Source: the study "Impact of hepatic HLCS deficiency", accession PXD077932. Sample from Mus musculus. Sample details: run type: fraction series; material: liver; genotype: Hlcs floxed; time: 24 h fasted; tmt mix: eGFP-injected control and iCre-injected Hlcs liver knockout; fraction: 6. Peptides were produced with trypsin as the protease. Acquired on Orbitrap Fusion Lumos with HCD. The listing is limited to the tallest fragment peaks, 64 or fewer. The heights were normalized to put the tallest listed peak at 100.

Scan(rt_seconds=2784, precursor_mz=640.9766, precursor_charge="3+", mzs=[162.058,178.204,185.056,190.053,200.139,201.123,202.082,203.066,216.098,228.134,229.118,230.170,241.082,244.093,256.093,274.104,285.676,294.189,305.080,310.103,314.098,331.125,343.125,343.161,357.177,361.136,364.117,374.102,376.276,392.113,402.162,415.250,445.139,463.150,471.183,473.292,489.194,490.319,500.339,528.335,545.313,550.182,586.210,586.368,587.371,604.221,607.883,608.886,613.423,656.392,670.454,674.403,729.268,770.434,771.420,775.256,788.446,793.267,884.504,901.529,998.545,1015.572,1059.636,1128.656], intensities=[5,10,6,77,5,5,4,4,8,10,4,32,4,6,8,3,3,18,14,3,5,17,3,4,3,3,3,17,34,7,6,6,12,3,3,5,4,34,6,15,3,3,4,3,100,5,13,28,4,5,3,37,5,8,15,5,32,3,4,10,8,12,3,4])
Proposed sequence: (+42.01)-M(+15.99)DSASQDINLNSPNK(+229.16)
Chance of being right: 99%
Modifications: acetylation on the N-terminus, oxidation on M1 and a TMT 6/10/11-plex tag on K15 | Molecular formula: C75[13C]4H130N21[15N]O31S | Theoretical neutral mass: 1919.9098 Da | Error: -0.9 ppm | Intensity explained: 84% | Protein match: Tumor protein D54 (Tpd52l2, Q9CYZ2) | Position in protein: 1-15 | Taxon: Mus musculus | Neutral mass: 1919.908 Da | Stretches of unproven order: Q6-D7
Annotation:
162.058: a1
185.056: internal DS-H2O
190.053: b1
200.139: internal IN-CO
201.123: internal DI-CO
202.082: internal NS
203.066: internal DS
216.098: internal SQ
228.134: internal IN
229.118: internal DI
230.170: tag ion
241.082: b2-CH4SO
244.093: internal QD
256.093: internal DSA-H2O
274.104: internal DSA
285.676: y3-NH3^2+
294.189: y3^2+
305.080: b2
331.125: internal SQD
343.161: internal DIN
357.177: internal QDI
361.136: internal DSAS
364.117: a3
374.102: b3-H2O
376.276: y1
392.113: b3
402.162: internal ASQD
445.139: b4-H2O
463.150: b4
473.292: y2-NH3
490.319: y2
550.182: b5
587.371: y3
656.392: y4-H2O
674.403: y4
729.268: b7-CH4SO
770.434: y5-H2O
771.420: y5-NH3
775.256: b7-H2O
788.446: y5
793.267: b7
884.504: y6-NH3
901.529: y6
998.545: y7-NH3
1015.572: y7
1128.656: y8